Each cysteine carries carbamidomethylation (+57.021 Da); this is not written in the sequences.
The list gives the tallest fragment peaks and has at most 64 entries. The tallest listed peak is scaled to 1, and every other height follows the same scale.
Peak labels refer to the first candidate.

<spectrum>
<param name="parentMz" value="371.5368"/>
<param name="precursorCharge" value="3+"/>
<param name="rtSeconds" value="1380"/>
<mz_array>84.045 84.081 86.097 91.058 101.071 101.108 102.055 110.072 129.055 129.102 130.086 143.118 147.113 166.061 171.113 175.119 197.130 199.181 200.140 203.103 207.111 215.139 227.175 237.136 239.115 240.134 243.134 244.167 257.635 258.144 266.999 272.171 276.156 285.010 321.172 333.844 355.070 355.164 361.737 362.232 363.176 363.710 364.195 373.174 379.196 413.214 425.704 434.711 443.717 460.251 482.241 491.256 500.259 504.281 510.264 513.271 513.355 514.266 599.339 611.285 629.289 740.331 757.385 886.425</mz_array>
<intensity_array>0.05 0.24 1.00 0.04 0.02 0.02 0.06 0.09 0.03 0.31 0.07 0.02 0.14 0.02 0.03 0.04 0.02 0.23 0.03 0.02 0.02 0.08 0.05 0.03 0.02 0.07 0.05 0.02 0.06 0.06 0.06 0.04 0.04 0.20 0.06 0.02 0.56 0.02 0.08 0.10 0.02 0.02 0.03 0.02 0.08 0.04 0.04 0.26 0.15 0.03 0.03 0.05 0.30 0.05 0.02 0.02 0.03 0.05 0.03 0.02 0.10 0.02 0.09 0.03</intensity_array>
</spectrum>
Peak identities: y1 +K = 147.113; y2 +E = 276.156; y3 +H = 413.214; y3++ = 207.111; y4 +T = 514.266; y4++ = 257.635; y5 +D = 629.289; y6 +K = 757.385; y6++ = 379.196; y7 +E = 886.425; y7++ = 443.717; y8++ +L = 500.259; y8+++ = 333.844; b2 +LL = 227.175; b5 +EKD = 599.339; y1-H2O = 129.102; y1-NH3 = 130.086; y2-H2O = 258.144; y7-H2O++ = 434.711; y8-H2O++ = 491.256; a2 = 199.181; int(LE-CO) = 215.139; int(TH) = 239.115; int(LE) = 243.134; int(EKD-H2O) = 355.164; int(EKD) = 373.174; E-H2O immonium = 84.045; K-NH3 immonium = 84.081; L/I immonium = 86.097; K immonium = 101.108; E immonium = 102.055; H immonium = 110.072
First choice: LLEKDTHEK (99%)
Mods: none; Theoretical neutral mass: 1111.5873 Da; Precursor mass error: +1.1 ppm; Measured neutral mass: 1111.589 Da; Order not fixed by the main ion series: none

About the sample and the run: This sample is of Homo sapiens origin. For these spectra the fragmentation method was HCD.